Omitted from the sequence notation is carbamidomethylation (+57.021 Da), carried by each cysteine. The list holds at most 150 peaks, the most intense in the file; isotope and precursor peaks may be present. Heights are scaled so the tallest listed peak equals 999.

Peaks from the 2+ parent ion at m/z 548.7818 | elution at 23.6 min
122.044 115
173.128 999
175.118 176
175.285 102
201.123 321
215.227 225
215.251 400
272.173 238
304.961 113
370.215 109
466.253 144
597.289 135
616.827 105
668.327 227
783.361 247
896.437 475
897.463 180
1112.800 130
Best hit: TVLDAMGHPR (confident)
Modifications: none
Chemical formula: C46H77N15O14S
Monoisotopic mass: 1095.5495 Da
Intensity explained: 67%
Backbone bonds with an ion: 7 of 9
Ions assigned: a2 173.128; y1 175.118; b2 201.123; y2 272.173; y4 466.253; y5 597.289; y6 668.327; y7 783.361; y8 896.437

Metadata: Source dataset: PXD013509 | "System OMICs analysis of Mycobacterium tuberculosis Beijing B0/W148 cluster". The sample was obtained from Mycobacterium tuberculosis. Sample conditions: material: cells; medium: Middlebrook 7H9 with OADC; extract: whole-cell lysate, in-gel trypsin digest. The digestion used trypsin. Measured on Q Exactive.